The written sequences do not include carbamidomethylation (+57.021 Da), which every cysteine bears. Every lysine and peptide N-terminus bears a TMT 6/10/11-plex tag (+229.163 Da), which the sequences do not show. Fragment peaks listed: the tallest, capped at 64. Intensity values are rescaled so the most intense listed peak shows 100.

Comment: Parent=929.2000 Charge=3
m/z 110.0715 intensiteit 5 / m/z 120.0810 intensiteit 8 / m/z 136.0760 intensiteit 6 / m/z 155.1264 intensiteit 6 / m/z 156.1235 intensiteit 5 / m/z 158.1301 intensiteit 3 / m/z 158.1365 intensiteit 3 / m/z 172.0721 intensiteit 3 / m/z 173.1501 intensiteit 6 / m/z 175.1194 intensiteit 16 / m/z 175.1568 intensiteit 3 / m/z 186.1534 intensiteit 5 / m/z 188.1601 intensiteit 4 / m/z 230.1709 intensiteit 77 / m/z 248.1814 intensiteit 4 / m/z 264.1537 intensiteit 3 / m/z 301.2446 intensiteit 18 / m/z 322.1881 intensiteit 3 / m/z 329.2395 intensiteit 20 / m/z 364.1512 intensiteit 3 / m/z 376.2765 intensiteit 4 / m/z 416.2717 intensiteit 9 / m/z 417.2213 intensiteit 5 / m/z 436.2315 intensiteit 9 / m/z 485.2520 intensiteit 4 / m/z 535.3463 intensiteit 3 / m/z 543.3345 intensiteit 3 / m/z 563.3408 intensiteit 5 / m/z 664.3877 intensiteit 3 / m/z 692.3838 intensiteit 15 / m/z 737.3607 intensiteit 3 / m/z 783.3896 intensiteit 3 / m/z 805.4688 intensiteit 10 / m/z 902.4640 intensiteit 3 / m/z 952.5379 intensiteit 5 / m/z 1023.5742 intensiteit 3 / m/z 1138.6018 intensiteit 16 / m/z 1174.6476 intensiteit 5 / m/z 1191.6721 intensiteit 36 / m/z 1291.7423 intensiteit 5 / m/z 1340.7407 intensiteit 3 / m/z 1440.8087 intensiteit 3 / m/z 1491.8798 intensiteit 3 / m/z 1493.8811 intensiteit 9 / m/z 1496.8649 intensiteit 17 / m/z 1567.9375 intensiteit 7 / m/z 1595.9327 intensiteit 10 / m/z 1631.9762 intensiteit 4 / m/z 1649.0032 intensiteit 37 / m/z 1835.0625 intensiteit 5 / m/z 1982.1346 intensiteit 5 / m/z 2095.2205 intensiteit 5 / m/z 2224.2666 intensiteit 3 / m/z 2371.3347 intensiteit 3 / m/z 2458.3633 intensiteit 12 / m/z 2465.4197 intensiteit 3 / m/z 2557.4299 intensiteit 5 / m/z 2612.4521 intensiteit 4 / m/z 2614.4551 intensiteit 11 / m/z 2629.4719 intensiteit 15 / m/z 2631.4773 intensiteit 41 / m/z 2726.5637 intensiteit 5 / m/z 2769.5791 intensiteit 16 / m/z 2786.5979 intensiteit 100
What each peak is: 230.1709: tag ion | 1191.6721: y8 | 329.2395: b1 | 301.2446: a1 | 175.1194: y1 | 1138.6018: b8 | 692.3838: b4 | 805.4688: b5 | 436.2315: y3 | 416.2717: b2 | 120.0810: imm F | 952.5379: b6 | 1174.6476: y8-NH3 | 563.3408: b3 | 737.3607: y6 | 535.3463: a3 | 664.3877: a4 | 364.1512: internal SFE | 322.1881: y2 | 1023.5742: b7
Likeliest peptide: VSFELFADKVPKTAENFR (prob. 99%)
Modifications: only the fixed ones; Molecular formula: C121[13C]12H208N27[15N]3O34; Calculated monoisotopic mass: 2784.5783 Da; Matched intensity: 40%; Backbone bonds with an ion: 13 of 17; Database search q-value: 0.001; Order taken from the database: K9-V10, P11-K12, T13-E15

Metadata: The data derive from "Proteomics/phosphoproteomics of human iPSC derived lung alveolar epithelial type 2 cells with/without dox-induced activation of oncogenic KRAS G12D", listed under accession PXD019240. Sample source (organism): Homo sapiens. Experimental condition: strain: iPSC line with NKX2-1 GFP and SFTPC tdTomato reporters; material: iPSC-derived alveolar epithelial type 2 cells; genotype: doxycycline-inducible KRAS G12D in AAVS1; extract: whole proteome; tmt mix: doxycycline vs vehicle. Protease: trypsin. What were the spectra measured on? Q Exactive HF-X. Charge deconvolution was applied to those fragments whose charge was readable.